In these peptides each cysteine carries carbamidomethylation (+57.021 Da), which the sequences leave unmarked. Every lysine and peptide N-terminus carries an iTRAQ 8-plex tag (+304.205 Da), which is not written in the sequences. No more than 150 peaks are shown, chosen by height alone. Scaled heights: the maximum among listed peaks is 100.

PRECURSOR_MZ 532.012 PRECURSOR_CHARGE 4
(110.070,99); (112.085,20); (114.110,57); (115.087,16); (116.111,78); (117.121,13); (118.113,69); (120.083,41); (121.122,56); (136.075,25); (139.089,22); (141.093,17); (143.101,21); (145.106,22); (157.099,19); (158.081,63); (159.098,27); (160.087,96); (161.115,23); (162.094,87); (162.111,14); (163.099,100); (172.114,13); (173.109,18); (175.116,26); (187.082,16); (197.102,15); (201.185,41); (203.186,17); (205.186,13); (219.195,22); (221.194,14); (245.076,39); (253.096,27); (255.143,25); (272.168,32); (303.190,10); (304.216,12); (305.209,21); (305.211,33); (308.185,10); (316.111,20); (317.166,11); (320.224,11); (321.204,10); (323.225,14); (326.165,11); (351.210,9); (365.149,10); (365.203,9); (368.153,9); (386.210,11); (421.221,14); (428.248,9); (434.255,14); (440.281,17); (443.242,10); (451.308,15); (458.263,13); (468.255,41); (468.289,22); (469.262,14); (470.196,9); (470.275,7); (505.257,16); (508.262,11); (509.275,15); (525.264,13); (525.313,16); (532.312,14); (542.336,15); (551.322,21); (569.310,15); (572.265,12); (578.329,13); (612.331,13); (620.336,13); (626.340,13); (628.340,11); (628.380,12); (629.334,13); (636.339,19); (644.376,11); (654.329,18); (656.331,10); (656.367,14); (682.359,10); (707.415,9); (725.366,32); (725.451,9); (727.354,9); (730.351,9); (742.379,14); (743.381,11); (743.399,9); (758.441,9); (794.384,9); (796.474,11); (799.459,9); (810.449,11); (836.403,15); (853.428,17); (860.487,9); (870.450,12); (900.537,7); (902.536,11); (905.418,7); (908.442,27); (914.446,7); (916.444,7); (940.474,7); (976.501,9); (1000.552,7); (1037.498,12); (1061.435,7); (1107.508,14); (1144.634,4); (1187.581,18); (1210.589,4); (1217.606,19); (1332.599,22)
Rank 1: YTSHDEAFQAEGGRPR, 90%
Theoretical neutral mass: 2124.0291 Da; Explained intensity: 30%; Bonds covered: 7 of 15; From protein: Pleckstrin homology and RhoGEF domain containing G3 (PLEKHG3, A0ABI8A828); Species: Felis catus; Measured neutral mass: 2124.019 Da; Order not shown by the fragments: Y1-S3, H4-D5, Q9-R14
Assigned peaks: 175.116 is y1, 272.168 is y2, 870.450 is y8, 509.275 is y9 2+, 1217.606 is y11, 656.367 is b3, 908.442 is b5, 1037.498 is b6, 255.143 is y2-NH3, 654.329 is y6-NH3, 725.366 is y7-NH3, 853.428 is y8-NH3, 551.322 is b2-H2O, 440.281 is a1, 110.070 is immonium H, 136.075 is immonium Y, 305.211 is whole tag, 114.110 is reporter, 116.111 is reporter, 117.121 is reporter, 118.113 is reporter, 121.122 is reporter

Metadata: The specimen is from Felis catus. Recorded for this sample: time: 7 days post-infection. Enzyme: trypsin. Mass spectrometer: TripleTOF 5600.